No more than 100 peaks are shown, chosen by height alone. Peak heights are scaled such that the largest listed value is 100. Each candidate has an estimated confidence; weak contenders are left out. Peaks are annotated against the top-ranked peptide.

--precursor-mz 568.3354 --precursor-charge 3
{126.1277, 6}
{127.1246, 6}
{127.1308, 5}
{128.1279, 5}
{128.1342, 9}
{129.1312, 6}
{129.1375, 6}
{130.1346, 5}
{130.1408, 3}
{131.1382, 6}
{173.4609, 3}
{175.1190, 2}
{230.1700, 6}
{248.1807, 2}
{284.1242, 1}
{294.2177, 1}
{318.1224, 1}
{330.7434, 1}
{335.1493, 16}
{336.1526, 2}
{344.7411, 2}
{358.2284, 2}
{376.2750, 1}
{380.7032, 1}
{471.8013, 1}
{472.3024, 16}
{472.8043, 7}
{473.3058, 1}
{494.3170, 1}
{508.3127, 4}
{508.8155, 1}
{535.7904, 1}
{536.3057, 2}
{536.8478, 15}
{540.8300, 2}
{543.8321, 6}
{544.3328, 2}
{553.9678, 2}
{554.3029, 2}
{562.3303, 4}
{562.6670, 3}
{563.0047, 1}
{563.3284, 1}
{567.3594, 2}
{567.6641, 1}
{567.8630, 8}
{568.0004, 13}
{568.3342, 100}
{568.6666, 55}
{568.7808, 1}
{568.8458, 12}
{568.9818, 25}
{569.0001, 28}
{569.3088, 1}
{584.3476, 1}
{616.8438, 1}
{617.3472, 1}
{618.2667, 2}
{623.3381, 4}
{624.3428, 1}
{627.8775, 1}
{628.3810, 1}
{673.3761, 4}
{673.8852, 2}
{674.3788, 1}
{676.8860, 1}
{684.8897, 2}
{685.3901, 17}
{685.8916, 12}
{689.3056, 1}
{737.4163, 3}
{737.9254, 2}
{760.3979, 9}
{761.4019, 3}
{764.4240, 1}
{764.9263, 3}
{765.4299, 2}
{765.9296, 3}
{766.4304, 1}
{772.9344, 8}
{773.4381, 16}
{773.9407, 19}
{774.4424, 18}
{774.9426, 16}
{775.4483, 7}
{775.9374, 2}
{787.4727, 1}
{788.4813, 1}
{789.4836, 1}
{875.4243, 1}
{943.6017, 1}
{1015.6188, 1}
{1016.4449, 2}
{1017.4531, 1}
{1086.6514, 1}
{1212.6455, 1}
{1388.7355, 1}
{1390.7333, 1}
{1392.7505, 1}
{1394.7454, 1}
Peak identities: 376.2750 is y1 +K[TMT6plex], 536.3057 is y2 +C[Carbamidomethyl], 623.3381 is y3 +S, 760.3979 is y4 +H, 380.7032 is y4++, 875.4243 is y5 +D, 616.8438 is y6++ +K[TMT6plex], 358.2284 is b1 +[TMT6plex]-Q, 943.6017 is b4 +LK[TMT6plex]D, 472.3024 is b4++, 540.8300 is b5++ +H, 584.3476 is b6++ +S, 562.3303 is parent-H2O+++, 568.3342 is parent+++, 230.1700 is intact tag, 126.1277 is reporter, 127.1246 is reporter, 127.1308 is reporter, 128.1279 is reporter, 128.1342 is reporter, 129.1312 is reporter, 129.1375 is reporter, 130.1346 is reporter, 130.1408 is reporter, 131.1382 is reporter, 472.8043 is b4++ 13C, 473.3058 is b4++ 13C2, 562.6670 is parent-H2O+++ 13C, 563.0047 is parent-H2O+++ 13C2, 568.6666 is parent+++ 13C, 617.3472 is y6++ 13C, 624.3428 is y3 13C, 761.4019 is y4 13C
Suggested sequence: [TMT6plex]-QLK[TMT6plex]DHSC[Carbamidomethyl]K[TMT6plex], probability 99%
PTMs: a TMT 6/10/11-plex tag on the N-terminus, a TMT 6/10/11-plex tag on K3, carbamidomethylation on C7 and a TMT 6/10/11-plex tag on K8 | Molecular formula: C65[13C]12H130N17[15N]3O20S | Monoisotopic mass: 1701.9805 Da | Precursor mass error: +2.3 ppm | Taxon: Homo sapiens
Apparently also in the isolation window: [TMT6plex]-K[TMT6plex]TPTEAPADC[Carbamidomethyl]R (3+, m/z 568.64): 175.1190 is y1, 335.1493 is y2, 618.2667 is y5, 689.3056 is y6, 1015.6188 is b5, 1016.4449 is y9, 1086.6514 is b6

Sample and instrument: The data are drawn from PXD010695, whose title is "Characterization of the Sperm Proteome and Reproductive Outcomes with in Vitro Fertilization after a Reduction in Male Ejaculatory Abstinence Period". The sample was prepared from Homo sapiens. Sample details: material: sperm from semen; clinical group: normal. Protease for the digest: trypsin. Fragmentation was carried out by HCD, with Orbitrap Fusion as the instrument.